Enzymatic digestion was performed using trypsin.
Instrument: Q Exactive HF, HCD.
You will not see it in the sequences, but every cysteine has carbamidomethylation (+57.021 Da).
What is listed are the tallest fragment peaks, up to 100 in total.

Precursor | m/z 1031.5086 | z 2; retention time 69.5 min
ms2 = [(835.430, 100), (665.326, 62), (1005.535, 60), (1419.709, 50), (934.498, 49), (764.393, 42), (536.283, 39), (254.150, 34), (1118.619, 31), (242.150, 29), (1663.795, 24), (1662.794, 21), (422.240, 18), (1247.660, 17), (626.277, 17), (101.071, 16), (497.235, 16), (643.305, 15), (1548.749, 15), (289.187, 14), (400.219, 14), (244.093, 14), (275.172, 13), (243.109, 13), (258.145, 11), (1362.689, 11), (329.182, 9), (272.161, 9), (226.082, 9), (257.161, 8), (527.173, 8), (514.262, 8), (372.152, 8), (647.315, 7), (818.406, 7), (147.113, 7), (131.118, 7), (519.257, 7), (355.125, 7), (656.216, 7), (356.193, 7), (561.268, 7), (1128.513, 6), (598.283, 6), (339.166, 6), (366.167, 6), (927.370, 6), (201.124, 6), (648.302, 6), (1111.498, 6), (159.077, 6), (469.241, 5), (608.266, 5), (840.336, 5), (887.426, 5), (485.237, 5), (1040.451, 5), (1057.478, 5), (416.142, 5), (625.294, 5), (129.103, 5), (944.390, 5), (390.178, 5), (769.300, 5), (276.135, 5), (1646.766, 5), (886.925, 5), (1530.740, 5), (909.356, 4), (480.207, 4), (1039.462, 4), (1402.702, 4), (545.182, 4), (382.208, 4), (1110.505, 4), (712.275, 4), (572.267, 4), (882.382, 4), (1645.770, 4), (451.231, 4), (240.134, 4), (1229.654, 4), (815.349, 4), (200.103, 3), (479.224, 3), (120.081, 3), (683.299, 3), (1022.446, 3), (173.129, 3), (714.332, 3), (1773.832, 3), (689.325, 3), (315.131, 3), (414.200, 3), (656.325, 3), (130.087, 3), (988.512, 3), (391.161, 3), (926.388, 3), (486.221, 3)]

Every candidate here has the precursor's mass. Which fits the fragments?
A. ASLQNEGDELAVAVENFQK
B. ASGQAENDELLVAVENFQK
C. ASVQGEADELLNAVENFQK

Choice A (ASLQNEGDELAVAVENFQK). Matching b and y ions: 24 for A, 10 for B and 12 for C.

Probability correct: 0.99
Fragment matches: Q immonium (101.071), F immonium (120.081), y1-H2O+ (129.103), y1-NH3+ (130.087), y1+ (147.113), b2+ (159.077), internal-SL-CO (173.129), internal-SL (201.124), internal-NE-H2O (226.082), internal-LQ (242.150), internal-QN (243.109), internal-NE (244.093), b3-H2O+ (254.150), y2-H2O+ (257.161), y2-NH3+ (258.145), b3+ (272.161), y2+ (275.172), internal-FQ (276.135), internal-SLQ (329.182), internal-LQN (356.193), internal-QNE (372.152), b4-H2O+ (382.208), internal-NFQ (390.178), internal-ENF (391.161), b4+ (400.219), internal-AVEN (414.200), internal-NEGD (416.142), y3+ (422.240), internal-LQNE (485.237), b5-NH3+ (497.235), b5+ (514.262), y4-NH3+ (519.257), y4+ (536.283), b6-H2O+ (625.294), b6-NH3+ (626.277), b6+ (643.305), y5-H2O+ (647.315), y5-NH3+ (648.302), y5+ (665.326), b7-NH3+ (683.299), y6+ (764.393), b8+ (815.349), y7-NH3+ (818.406), y7+ (835.430), y16-H2O++ (886.925), y16-H2O++ M+1 (887.426), b9-H2O+ (926.388), b9-NH3+ (927.370), y8+ (934.498), b9+ (944.390), y9-NH3+ (988.512), y9+ (1005.535), b10-H2O+ (1039.462), b10-NH3+ (1040.451), b10+ (1057.478), b11-H2O+ (1110.505), b11-NH3+ (1111.498), y10+ (1118.619), b11+ (1128.513), y11-H2O+ (1229.654), y11+ (1247.660), y12+ (1362.689), y13+ (1419.709), y14-H2O+ (1530.740), y14+ (1548.749), y15-NH3+ (1645.770), y15-NH3+ M+1 (1646.766), y15+ (1662.794), y15+ M+1 (1663.795), y16-NH3+ (1773.832)